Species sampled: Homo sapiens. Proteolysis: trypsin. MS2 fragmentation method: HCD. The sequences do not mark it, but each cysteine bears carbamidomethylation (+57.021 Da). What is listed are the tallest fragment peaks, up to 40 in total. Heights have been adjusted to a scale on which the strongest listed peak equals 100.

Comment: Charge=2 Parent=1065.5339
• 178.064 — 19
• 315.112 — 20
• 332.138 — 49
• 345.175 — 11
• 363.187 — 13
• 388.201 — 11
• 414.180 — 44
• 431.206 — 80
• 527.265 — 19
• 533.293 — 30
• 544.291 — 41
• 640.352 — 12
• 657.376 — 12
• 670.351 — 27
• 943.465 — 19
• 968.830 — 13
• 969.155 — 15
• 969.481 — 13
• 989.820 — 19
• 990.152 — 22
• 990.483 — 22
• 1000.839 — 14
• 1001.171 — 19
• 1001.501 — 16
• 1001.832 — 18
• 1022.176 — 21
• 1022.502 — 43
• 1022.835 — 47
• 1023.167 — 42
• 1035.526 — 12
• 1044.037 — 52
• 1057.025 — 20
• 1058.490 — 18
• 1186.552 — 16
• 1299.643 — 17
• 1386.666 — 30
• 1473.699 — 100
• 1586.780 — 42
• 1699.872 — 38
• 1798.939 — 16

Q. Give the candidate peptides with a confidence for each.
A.
#1 [+43.0058]-CKVLISSLQDCLHGIESK (confidence 0.99)

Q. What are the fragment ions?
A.
1473.699 y13
431.206 b3
332.138 b2
414.180 b3-NH3
1586.780 y14
544.291 b4
1699.872 y15
1386.666 y12
533.293 y5
670.351 y6
1057.025 p-NH3++
315.112 b2-NH3
943.465 y8
527.265 b4-NH3
1058.490 y9
1299.643 y11
1186.552 y10
1798.939 y16
363.187 y3
657.376 b5
640.352 b5-NH3
345.175 y3-H2O

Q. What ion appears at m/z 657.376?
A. The peak at m/z 657.376 is assigned to b5, which represents the first 5 residues (CKVLI), charge 1+.